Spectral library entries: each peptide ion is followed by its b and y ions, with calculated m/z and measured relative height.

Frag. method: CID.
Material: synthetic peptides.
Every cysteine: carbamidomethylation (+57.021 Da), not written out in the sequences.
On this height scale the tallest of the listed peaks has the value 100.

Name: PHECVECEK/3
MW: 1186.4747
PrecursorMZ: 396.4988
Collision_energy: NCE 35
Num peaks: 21
147.113 6 y1
218.597 1 y3(2+)
235.119 17 b2
262.600 23 b4(2+)
276.155 5 y2
283.118 5 y4(2+)
312.134 17 b5(2+)
332.652 8 y5(2+)
364.162 8 b3
376.655 36 b6(2+)
412.667 5 y6(2+)
436.186 49 y3
456.671 6 b7(2+)
477.189 9 y7(2+)
521.192 6 b8(2+)
524.192 56 b4
545.718 3 y8(2+)
565.229 100 y4
623.261 15 b5
664.297 10 y5
752.303 1 b6

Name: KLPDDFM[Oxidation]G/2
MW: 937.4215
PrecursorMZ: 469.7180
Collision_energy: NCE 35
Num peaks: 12
223.075 5 y2
242.186 18 b2
339.239 1 b3
358.684 1 b6(2+)
370.143 6 y3
432.202 100 b7(2+)
454.266 3 b4
485.170 2 y4
569.293 7 b5
600.197 2 y5
697.250 47 y6
716.361 12 b6

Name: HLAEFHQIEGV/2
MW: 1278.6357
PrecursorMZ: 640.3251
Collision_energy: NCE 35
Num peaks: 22
251.150 19 b2
304.150 7 y3
322.187 2 b3
368.182 2 b6(2+)
417.234 3 y4
432.212 39 b7(2+)
451.230 6 b4
479.735 1 y8(2+)
488.754 29 b8(2+)
545.293 5 y5
553.275 100 b9(2+)
581.786 45 b10(2+)
598.298 5 b5
682.352 5 y6
735.357 15 b6
829.420 6 y7
863.416 13 b7
958.463 4 y8
976.500 16 b8
1029.500 24 y9
1105.542 1 b9
1142.584 4 y10

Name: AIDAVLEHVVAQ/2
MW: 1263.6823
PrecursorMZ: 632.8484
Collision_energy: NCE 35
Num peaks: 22
218.114 24 y2
317.182 2 y3
371.193 1 b4
447.756 1 y8(2+)
470.261 4 b5
474.761 2 b9(2+)
483.274 2 y9(2+)
524.295 7 b10(2+)
540.788 4 y10(2+)
553.309 4 y5
559.814 8 b11(2+)
583.345 4 b6
597.330 3 y11(2+)
682.352 4 y6
712.388 2 b7
795.436 10 y7
849.446 2 b8
894.504 1 y8
948.515 8 b9
1047.583 100 b10
1080.568 1 y10
1118.620 33 b11

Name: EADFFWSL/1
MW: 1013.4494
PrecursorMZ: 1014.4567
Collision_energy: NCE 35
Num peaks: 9
316.114 3 b3
405.213 4 y3
463.182 4 b4
552.282 7 y4
610.251 41 b5
699.350 3 y5
796.330 100 b6
814.377 2 y6
883.362 53 b7

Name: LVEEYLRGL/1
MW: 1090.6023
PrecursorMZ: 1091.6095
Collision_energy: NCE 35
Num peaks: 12
342.202 1 b3
345.224 2 y3
458.309 2 y4
471.245 6 b4
621.372 46 y5
634.308 9 b5
747.392 7 b6
750.414 79 y6
879.457 5 y7
903.493 85 b7
960.515 18 b8
978.525 100 y8